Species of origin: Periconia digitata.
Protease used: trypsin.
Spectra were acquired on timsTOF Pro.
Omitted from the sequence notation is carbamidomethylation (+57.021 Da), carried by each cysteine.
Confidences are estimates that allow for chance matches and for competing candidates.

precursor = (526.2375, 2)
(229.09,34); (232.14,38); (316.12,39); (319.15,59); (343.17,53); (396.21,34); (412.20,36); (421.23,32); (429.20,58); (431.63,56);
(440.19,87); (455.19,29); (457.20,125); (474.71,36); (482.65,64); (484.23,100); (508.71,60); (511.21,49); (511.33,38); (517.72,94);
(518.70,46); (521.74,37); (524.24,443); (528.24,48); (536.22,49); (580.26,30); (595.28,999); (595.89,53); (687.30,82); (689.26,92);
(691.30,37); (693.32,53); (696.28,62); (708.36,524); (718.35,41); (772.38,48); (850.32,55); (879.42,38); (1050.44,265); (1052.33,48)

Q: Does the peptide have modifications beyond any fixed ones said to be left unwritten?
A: The answer is no.

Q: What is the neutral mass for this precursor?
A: Multiplying (m/z − 1.00728) by 2 gives a neutral mass of 1050.460 Da.

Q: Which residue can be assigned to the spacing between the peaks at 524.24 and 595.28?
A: Measured gap 71.04 versus residue mass 71.04: a match to alanine (A).

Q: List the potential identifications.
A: DGGNLAYEGR
Assignment confidence: 99%

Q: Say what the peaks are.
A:
232.14 → y2+
343.17 → y3-H2O+
429.20 → a5+
457.20 → b5+
511.21 → b6-NH3+
517.72 → parent-NH3++
524.24 → y4+
528.24 → b6+
595.28 → y5+
691.30 → b7+
708.36 → y6+
879.42 → y8+